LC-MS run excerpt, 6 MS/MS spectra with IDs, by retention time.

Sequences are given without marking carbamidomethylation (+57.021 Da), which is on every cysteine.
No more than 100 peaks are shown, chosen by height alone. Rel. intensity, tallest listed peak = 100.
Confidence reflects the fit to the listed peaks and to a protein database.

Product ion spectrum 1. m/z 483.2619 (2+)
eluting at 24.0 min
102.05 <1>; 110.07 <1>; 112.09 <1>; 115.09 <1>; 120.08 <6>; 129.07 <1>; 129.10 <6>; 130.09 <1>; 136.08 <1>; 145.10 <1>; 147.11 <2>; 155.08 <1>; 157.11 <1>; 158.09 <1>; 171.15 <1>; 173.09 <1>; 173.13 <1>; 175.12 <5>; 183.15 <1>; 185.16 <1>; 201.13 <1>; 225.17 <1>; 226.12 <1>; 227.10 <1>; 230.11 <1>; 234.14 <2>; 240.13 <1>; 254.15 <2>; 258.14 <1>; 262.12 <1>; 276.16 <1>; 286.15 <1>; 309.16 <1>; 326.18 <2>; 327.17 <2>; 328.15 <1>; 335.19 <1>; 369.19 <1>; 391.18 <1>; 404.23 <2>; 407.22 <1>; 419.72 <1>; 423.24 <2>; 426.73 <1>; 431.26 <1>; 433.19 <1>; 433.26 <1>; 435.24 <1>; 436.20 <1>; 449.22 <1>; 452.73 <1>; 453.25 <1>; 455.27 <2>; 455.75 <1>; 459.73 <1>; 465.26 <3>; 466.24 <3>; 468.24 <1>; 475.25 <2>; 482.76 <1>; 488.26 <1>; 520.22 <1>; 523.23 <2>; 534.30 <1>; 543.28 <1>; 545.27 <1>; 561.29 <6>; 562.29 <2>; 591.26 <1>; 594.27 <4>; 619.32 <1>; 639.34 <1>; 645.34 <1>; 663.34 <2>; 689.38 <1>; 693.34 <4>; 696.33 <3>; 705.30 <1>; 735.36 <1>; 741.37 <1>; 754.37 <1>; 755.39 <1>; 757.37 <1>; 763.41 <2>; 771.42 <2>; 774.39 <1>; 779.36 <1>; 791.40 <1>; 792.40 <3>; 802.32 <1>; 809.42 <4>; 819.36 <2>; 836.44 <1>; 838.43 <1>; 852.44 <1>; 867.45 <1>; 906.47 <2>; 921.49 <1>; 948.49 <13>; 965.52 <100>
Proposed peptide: RIYETQR
Estimated probability: 90%
Mods: none; Bond coverage: 6 of 6; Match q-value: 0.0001; Stretches of unproven order: none
Peak identities: 102.05 [imm(E)], 112.09 [imm(R-NH3)], 136.08 [imm(Y)], 157.11 [y1-H2O], 158.09 [y1-NH3], 175.12 [y1], 286.15 [y2-NH3], 404.23 [y3], 433.26 [b3], 545.27 [b4-NH3], 645.34 [b5-H2O], 663.34 [b5], 696.33 [y5], 763.41 [a6], 774.39 [b6-NH3], 791.40 [b6], 809.42 [y6], 965.52 [precursor]
Probable co-eluting peptide: FNNAEDEK/2 at m/z 483.71, with 147.11 [y1], 262.12 [b2], 391.18 [y3], 520.22 [y4], 591.26 [y5], 705.30 [y6]

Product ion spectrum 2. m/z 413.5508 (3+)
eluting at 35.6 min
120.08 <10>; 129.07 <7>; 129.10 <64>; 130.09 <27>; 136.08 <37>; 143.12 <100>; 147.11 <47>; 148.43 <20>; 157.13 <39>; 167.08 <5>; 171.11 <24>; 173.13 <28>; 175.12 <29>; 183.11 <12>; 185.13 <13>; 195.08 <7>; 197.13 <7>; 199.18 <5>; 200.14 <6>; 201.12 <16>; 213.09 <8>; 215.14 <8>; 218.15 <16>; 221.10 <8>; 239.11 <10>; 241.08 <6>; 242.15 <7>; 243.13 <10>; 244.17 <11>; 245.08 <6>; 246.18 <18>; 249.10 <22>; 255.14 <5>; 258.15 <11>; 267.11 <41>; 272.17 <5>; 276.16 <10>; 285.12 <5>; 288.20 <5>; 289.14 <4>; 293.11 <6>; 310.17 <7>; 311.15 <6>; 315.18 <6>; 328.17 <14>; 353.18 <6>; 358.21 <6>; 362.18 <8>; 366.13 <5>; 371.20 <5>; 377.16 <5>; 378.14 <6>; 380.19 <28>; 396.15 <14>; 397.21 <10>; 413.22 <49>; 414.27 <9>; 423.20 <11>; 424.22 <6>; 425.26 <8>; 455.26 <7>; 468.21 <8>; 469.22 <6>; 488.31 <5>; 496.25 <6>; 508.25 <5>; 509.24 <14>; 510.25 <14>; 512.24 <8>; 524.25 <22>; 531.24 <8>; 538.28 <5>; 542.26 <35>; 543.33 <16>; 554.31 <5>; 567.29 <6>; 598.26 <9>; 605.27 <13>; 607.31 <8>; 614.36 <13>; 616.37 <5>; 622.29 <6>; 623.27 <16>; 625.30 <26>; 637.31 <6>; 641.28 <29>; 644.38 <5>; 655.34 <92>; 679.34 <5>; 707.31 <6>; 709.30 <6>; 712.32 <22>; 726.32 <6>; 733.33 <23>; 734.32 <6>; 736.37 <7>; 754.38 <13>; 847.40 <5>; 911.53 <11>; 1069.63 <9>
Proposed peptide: QEVEHQLEVK
Estimated probability: 90%
Mods: none; Bond coverage: 4 of 9; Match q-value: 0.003; Stretches of unproven order: Q1-H5, L7-E8
Peak identities: 129.10 [y1-H2O], 130.09 [y1-NH3], 147.11 [y1], 241.08 [b2-NH3], 246.18 [y2], 468.21 [b4-H2O], 488.31 [y4], 605.27 [b5-H2O], 616.37 [y5], 623.27 [b5], 733.33 [b6-H2O], 734.32 [b6-NH3], 847.40 [b7-NH3]

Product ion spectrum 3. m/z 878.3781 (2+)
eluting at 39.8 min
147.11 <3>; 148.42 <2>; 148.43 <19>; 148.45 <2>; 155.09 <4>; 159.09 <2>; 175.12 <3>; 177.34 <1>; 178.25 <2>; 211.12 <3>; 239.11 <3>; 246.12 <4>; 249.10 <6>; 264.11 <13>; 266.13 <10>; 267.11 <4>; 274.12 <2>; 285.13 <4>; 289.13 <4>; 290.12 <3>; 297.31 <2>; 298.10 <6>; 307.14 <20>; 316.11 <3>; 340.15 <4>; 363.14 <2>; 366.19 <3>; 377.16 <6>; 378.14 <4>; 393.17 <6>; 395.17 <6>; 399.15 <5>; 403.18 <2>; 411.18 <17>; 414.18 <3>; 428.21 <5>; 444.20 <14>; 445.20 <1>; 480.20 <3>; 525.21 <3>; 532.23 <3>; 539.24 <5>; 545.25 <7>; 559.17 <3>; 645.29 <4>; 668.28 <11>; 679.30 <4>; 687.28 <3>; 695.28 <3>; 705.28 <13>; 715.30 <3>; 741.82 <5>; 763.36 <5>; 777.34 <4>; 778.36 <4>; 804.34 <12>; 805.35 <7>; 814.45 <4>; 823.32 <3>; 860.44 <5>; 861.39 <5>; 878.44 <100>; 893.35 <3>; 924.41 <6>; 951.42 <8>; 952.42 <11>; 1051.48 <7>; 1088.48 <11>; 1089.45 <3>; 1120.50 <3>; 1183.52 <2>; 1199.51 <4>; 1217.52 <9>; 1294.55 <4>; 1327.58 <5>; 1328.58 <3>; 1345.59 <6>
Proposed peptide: SWHQEHFVCTHCK
Estimated probability: 99%
Mods: only the fixed ones; Bond coverage: 11 of 12; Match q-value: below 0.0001; Stretches of unproven order: S1-W2
Peak identities: 147.11 [y1], 159.09 [imm(W)], 211.12 [int(TH-CO)], 239.11 [int(TH)], 246.12 [a2], 249.10 [int(EH-H2O)], 266.13 [int(HQ)], 267.11 [int(EH)], 274.12 [b2], 285.13 [int(HF)], 289.13 [y2-H2O], 290.12 [y2-NH3], 298.10 [int(HC)], 307.14 [y2], 377.16 [int(HQE-H2O)], 393.17 [b3-H2O], 395.17 [int(HQE)], 399.15 [int(CTH)], 403.18 [b6^2], 411.18 [b3], 414.18 [int(EHF)], 444.20 [y3], 532.23 [int(HQEH)], 539.24 [b4], 545.25 [y4], 668.28 [b5], 687.28 [y5-H2O], 705.28 [y5], 741.82 [y11^2], 804.34 [y6], 805.35 [y6 iso1], 924.41 [a7], 951.42 [y7], 952.42 [b7], 1051.48 [b8], 1088.48 [y8], 1199.51 [y9-H2O], 1217.52 [y9], 1294.55 [b10-H2O], 1327.58 [y10-H2O], 1328.58 [y10-H2O iso1], 1345.59 [y10]

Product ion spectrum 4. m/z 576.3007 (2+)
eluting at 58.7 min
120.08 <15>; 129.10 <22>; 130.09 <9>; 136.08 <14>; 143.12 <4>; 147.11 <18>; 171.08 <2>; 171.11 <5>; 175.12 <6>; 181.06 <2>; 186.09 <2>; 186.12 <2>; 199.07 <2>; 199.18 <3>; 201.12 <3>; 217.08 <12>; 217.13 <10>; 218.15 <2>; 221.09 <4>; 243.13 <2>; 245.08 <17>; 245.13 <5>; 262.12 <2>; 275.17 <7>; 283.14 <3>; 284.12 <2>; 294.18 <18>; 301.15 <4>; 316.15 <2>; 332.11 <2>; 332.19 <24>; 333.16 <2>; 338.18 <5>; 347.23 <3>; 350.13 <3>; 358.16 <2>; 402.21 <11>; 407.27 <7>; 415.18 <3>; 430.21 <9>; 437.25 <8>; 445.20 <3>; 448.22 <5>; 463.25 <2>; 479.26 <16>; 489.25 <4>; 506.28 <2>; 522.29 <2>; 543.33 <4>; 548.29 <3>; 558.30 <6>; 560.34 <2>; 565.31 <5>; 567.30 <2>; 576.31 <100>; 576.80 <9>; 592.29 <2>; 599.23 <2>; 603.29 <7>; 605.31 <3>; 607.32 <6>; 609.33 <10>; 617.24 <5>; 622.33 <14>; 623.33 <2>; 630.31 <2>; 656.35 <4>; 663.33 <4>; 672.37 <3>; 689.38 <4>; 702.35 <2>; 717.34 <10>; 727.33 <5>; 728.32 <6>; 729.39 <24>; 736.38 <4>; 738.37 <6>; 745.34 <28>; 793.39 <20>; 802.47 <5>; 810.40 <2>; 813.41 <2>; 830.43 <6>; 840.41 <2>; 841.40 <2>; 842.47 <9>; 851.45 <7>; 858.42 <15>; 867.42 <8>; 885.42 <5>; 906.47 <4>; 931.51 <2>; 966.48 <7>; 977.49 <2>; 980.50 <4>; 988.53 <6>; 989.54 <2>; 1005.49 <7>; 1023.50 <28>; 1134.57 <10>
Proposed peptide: YGEIENVSIK
Estimated probability: 90%
Mods: none; Bond coverage: 7 of 9; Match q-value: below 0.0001; Stretches of unproven order: N6-V7, S8-I9
Peak identities: 129.10 [y1-H2O], 130.09 [y1-NH3], 136.08 [imm(Y)], 147.11 [y1], 221.09 [b2], 347.23 [y3], 350.13 [b3], 560.34 [y5], 567.30 [precursor-H2O^2], 689.38 [y6], 802.47 [y7], 931.51 [y8], 977.49 [a9], 988.53 [y9], 1005.49 [b9]
Probable co-eluting peptide: DELGETLM[Oxidation]AR/2 at m/z 575.77, with 175.12 [y1], 245.08 [b2], 358.16 [b3], 415.18 [b4], 506.28 [y4], 607.32 [y5], 793.39 [y7], 906.47 [y8]

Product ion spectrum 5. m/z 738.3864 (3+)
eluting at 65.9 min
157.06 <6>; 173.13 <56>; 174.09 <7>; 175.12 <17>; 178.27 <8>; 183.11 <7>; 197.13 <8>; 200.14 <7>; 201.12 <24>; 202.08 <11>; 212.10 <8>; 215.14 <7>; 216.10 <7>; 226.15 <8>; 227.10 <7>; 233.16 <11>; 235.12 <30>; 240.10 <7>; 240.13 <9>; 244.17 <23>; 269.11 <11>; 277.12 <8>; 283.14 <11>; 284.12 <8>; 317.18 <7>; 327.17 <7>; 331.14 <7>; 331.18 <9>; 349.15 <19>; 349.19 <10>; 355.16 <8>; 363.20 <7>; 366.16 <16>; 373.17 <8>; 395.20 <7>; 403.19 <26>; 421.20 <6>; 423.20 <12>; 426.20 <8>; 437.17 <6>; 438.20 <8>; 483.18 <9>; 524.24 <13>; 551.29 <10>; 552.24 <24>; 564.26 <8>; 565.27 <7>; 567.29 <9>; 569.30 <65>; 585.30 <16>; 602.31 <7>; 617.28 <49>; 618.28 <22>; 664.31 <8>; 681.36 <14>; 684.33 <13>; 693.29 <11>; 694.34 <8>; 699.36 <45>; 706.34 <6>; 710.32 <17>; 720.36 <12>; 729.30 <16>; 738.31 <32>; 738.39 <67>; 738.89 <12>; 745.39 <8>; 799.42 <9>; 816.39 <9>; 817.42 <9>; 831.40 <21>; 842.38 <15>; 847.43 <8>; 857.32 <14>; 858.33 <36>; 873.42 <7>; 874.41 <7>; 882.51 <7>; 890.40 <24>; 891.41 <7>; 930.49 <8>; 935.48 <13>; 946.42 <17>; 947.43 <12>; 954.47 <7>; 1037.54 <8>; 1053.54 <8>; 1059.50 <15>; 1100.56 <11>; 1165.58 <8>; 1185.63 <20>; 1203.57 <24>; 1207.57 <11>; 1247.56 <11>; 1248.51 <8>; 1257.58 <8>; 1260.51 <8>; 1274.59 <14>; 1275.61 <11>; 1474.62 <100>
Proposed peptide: NSFLTTNHIHLHVPEGATPK
Estimated probability: 90%
Mods: none; Bond coverage: 8 of 19; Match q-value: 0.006; Stretches of unproven order: N1-S2, L4-I9, H12-V13, E15-T18, P19-K20
Peak identities: 174.09 [a2], 202.08 [b2], 226.15 [y2-H2O], 244.17 [y2], 331.14 [b3-H2O], 349.15 [b3], 585.30 [y6-NH3], 602.31 [y6], 681.36 [y7-H2O], 699.36 [y7], 738.39 [precursor^3], 817.42 [y15-NH3^2], 935.48 [y9], 1165.58 [b10], 1185.63 [y11]

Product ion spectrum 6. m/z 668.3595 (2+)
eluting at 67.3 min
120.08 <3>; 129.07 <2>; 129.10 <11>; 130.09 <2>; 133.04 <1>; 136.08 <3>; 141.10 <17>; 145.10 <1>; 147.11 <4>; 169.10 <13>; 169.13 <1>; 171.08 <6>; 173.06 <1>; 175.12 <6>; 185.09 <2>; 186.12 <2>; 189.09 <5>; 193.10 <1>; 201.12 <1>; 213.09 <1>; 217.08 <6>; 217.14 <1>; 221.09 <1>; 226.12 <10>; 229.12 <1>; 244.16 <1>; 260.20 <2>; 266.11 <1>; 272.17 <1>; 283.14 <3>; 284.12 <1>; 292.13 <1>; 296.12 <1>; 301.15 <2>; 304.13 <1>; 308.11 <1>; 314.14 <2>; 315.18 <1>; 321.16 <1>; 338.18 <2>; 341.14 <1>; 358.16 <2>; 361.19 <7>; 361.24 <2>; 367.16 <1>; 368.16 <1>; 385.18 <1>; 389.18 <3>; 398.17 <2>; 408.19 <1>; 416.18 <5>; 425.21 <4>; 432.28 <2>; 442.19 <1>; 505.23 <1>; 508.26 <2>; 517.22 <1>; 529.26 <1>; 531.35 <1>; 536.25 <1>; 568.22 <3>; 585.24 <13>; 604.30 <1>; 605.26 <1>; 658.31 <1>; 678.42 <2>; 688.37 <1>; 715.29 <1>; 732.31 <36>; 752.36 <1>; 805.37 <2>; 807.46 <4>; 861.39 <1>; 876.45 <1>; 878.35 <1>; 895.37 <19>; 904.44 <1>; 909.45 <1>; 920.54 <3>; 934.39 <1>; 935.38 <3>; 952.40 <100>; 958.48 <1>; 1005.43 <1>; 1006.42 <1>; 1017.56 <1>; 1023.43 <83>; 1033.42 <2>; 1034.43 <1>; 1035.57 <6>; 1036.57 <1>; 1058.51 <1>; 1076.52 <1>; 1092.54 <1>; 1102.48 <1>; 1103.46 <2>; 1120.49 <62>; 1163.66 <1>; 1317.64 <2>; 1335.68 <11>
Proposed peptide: DGKDIEFVATIK
Estimated probability: 90%
Mods: none; Bond coverage: 10 of 11; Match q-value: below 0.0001; Stretches of unproven order: D1-G2
Peak identities: 120.08 [imm(F)], 129.10 [y1-H2O], 130.09 [y1-NH3], 147.11 [y1], 173.06 [b2], 260.20 [y2], 283.14 [b3-H2O], 284.12 [b3-NH3], 301.15 [b3], 361.24 [y3], 398.17 [b4-H2O], 416.18 [b4], 432.28 [y4], 529.26 [b5], 531.35 [y5], 658.31 [b6], 678.42 [y6], 805.37 [b7], 807.46 [y7], 876.45 [a8], 904.44 [b8], 920.54 [y8], 1017.56 [y9-H2O], 1035.57 [y9], 1036.57 [y9 iso1], 1058.51 [b10-H2O], 1076.52 [b10], 1163.66 [y10]
Probable co-eluting peptide: TDPAGYFCSYR/2 at m/z 668.79, with 175.12 [y1], 217.08 [b2], 314.14 [b3], 338.18 [y2], 425.21 [y3], 442.19 [b5], 585.24 [y4], 605.26 [b6], 732.31 [y5], 895.37 [y6], 952.40 [y7], 1023.43 [y8], 1120.49 [y9]

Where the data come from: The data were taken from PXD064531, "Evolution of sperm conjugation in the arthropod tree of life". Recorded for this sample: organism: Cuerna striata; material: spermatostyles (pooled from several males); extract: SDS-PAGE gel slice, in-gel tryptic digest; fraction: gel slice 3. Peptides were produced with trypsin as the protease. Acquisition was done on Orbitrap Fusion Lumos.